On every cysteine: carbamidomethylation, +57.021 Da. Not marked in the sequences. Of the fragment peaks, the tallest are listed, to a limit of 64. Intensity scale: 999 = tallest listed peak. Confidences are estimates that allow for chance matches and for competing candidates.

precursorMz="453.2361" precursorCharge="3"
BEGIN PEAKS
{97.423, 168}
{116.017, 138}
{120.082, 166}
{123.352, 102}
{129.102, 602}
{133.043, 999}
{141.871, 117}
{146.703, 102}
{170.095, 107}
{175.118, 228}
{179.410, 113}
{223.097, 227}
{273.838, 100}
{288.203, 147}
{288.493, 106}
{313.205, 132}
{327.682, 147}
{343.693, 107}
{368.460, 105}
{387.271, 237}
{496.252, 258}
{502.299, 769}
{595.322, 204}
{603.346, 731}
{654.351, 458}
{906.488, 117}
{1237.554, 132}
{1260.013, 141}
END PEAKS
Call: KYFGVCTDVIR (secure)
Elemental formula: C61H96N16O17S
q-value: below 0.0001
From protein: anthranilate synthase (trpG, A0A060HGM2)
Protein positions: 66-76
Protein's organism: Nitrososphaera viennensis
Observed mass: 1356.686 Da
Residues whose order the peaks leave open: K1-G4
Ion assignments: 133.043 C(cam) immonium, 502.299 y4, 603.346 y5, 496.252 b4, 387.271 y3, 175.118 y1, 595.322 b5, 120.082 F immonium, 288.203 y2

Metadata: Organism of origin: Nitrososphaera viennensis EN76. Sample details: strain: EN76; material: cells; treatment: copper limitation (TETA chelator); time: 13 days; extract: TRIzol protein extract. Proteins were subjected to digestion with trypsin. The mass spectrometer used for acquisition was Q Exactive Plus. Fragments with a clear isotope pattern were recalculated as singly charged ions.